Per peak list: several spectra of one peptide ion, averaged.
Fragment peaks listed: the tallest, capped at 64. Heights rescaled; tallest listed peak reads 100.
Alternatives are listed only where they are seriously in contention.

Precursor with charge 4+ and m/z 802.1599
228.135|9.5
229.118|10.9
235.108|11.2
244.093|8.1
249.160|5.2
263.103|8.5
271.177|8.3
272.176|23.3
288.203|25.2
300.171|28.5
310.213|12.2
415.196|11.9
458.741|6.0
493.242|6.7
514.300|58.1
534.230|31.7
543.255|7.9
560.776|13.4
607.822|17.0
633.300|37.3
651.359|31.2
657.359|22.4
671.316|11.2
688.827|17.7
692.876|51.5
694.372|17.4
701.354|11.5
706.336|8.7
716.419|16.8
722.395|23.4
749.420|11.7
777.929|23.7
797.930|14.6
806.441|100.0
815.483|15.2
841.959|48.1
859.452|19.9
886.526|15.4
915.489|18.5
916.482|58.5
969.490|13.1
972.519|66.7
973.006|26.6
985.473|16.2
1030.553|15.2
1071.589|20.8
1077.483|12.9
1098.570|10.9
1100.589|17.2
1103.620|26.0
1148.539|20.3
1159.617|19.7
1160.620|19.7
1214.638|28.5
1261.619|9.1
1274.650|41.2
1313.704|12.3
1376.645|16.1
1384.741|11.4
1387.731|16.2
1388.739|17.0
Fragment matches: 288.203 [y2+] | 514.300 [y4+] | 651.359 [y5+] | 722.395 [y6+] | 859.452 [y7+] | 916.482 [y8+] | 458.741 [y8++] | 1100.589 [y10+] | 1214.638 [y11+] | 607.822 [y11++] | 1313.704 [y12+] | 657.359 [y12++] | 1384.741 [y13+] | 692.876 [y13++] | 749.420 [y14++] | 777.929 [y15++] | 806.441 [y16++] | 841.959 [y17++] | 915.489 [y18++] | 973.006 [y19++] | 969.490 [y27+++] | 300.171 [b2+] | 415.196 [b3+] | 543.255 [b4+] | 671.316 [b5+] | 985.473 [b8+] | 493.242 [b8++] | 1148.539 [b9+] | 1261.619 [b10+] | 1376.645 [b11+] | 688.827 [b11++] | 271.177 [y2-NH3+] | 272.176 [a2+] | 228.135 [internal GGI] | 229.118 [internal ID] | 235.108 [internal DF-CO] | 244.093 [internal DQ] | 263.103 [internal DF]
Ranking: {"LWDQQGKEYIDFAGGIAVNALGHAHPELR": "high"}
Modified residues: none | Chemical formula: C145H217N41O42 | Calculated mass: 3204.6105 Da | Share of listed intensity explained: 65% | Bond coverage: 22 of 28 | Organism: Escherichia coli

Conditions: Derived from Escherichia coli. Method used for fragmentation: HCD.